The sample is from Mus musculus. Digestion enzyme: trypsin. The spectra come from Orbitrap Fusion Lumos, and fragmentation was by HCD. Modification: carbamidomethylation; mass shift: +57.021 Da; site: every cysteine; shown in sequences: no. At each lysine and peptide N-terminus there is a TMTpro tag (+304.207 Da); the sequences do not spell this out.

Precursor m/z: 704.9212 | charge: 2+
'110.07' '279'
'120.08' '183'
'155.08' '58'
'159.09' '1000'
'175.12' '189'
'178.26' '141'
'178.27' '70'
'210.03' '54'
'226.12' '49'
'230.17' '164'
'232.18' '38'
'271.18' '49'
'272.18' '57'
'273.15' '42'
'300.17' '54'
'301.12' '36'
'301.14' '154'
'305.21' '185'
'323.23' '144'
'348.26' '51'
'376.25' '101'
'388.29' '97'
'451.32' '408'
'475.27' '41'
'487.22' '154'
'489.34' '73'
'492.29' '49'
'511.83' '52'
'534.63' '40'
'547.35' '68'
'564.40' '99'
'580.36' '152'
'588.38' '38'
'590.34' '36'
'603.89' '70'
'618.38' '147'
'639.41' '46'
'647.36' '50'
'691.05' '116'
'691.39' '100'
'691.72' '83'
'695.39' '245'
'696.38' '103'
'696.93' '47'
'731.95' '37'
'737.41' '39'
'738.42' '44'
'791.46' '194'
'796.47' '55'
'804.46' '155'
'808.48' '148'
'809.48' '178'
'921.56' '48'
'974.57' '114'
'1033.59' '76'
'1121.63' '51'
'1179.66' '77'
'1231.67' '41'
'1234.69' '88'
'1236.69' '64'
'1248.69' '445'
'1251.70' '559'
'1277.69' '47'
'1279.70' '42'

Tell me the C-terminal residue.
R = arginine.

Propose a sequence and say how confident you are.
* ALEWLGFIR (99%)

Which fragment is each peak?
120.08 (imm. F), 159.09 (imm. W), 175.12 (y1), 271.18 (y2-NH3), 305.21 (tag ion), 348.26 (a1), 376.25 (b1), 475.27 (y4-NH3), 489.34 (b2), 492.29 (y4), 618.38 (b3), 791.46 (y6), 804.46 (b4), 974.57 (b6), 1033.59 (y8), 1121.63 (b7)

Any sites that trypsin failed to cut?
No site was missed.

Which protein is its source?
Ig heavy chain V region MOPC 47A (P01786), residues 44 to 52 (shared; other genes: 6).

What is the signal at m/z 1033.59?
The identity of the m/z 1033.59 peak is y8: the last 8 residues (LEWLGFIR), charge 1+.